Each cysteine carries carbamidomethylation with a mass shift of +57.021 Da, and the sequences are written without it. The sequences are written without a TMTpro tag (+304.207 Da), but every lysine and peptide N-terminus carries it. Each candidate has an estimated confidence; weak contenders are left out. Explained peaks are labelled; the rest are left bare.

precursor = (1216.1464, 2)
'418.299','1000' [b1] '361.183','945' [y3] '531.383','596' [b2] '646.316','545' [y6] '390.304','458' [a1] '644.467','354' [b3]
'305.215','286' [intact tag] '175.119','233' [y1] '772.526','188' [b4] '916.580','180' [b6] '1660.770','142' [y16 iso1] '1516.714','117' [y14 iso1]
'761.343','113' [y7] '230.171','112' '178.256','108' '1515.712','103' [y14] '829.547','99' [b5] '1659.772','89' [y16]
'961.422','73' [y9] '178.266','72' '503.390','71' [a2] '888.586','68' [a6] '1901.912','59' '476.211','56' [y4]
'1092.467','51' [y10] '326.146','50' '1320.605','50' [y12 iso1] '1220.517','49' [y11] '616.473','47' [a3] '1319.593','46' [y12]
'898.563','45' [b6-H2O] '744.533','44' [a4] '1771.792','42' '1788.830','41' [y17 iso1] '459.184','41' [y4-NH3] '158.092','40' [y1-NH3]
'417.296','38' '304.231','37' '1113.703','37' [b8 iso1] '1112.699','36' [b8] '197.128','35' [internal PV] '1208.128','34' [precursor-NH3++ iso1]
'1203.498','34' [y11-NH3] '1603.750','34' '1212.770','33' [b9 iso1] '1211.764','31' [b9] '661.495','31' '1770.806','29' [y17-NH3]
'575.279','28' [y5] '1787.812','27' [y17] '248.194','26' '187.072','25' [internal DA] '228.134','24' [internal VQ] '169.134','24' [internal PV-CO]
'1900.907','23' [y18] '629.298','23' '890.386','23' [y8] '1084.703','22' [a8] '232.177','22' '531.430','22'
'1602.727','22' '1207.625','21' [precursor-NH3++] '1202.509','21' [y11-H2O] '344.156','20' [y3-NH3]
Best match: IILQGSPVVQMAEDAVDGER, 0.99
Formula: C98[13C]7H176N26[15N]2O35S
Monoisotopic mass: 2430.2749 Da
Precursor mass error: +1.4 ppm
Matched intensity: 91%
Bond coverage: 17 of 19
Protein match: Complement C3 (C3, P01027)
Position in protein: 980-999
Residues whose order the peaks leave open: P7-V8, G18-E19

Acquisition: The biological source of the sample is Mus musculus. Experimental condition: material: heart. The protein sample was treated with trypsin for digestion. Acquisition: HCD on Orbitrap Fusion Lumos.